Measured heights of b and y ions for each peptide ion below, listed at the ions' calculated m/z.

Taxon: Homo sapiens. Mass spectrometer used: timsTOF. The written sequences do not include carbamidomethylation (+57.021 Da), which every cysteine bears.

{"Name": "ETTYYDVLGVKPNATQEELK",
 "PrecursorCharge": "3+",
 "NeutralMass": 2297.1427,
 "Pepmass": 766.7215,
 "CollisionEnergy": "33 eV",
 "mass": [332.145, 579.312, 628.846, 657.357, 713.899, 763.433, 820.946, 902.478, 984.010, 985.451, 1029.521, 1034.533, 1076.526, 1085.057, 1313.706, 1426.790],
 "I": [33.8, 37.2, 62.8, 77.8, 100.0, 54.6, 52.6, 49.8, 45.4, 35.3, 22.2, 28.5, 22.2, 50.7, 39.1, 29.0],
 "ion": ["b_3", "y_10 2+", "y_11 2+", "y_12 2+", "y_13 2+", "y_14 2+", "y_15 2+", "y_16 2+", "y_17 2+", "b_8", "y_9", "y_18 2+", "b_19 2+", "y_19 2+", "y_12", "y_13"]}

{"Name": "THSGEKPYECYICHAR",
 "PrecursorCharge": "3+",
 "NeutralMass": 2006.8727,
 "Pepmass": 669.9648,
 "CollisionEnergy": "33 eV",
 "mass": [239.114, 246.156, 272.126, 326.146, 383.215, 410.200, 512.210, 543.246, 554.737, 595.251, 636.268, 640.305, 656.330, 684.795, 733.324, 819.393, 841.874, 885.390, 917.388, 979.424, 1029.464, 1108.466, 1189.494, 1368.582],
 "I": [58.9, 23.7, 18.5, 24.4, 36.3, 59.6, 25.6, 35.5, 30.7, 22.2, 100.0, 42.6, 29.6, 38.5, 21.9, 26.7, 25.2, 45.2, 22.2, 10.4, 24.4, 36.3, 23.7, 20.4],
 "ion": ["b_2", "y_2", "y_4 2+", "b_3", "y_3", "y_6 2+", "b_5", "y_4", "y_8 2+", "b_10 2+", "y_9 2+", "b_6", "y_5", "y_10 2+", "b_12 2+", "y_6", "y_13 2+", "y_14 2+", "b_15 2+", "y_7", "b_9", "y_8", "b_10", "y_10"]}

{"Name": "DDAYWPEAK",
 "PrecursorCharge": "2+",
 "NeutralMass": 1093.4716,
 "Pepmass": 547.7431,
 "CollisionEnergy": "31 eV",
 "mass": [218.150, 231.061, 302.098, 347.193, 444.245, 465.162, 630.325, 651.241, 793.388, 864.425, 979.452],
 "I": [12.7, 14.3, 13.1, 9.5, 100.0, 10.3, 46.8, 5.3, 22.7, 17.2, 4.5],
 "ion": ["y_2", "b_2", "b_3", "y_3", "y_4", "b_4", "y_5", "b_5", "y_6", "y_7", "y_8"]}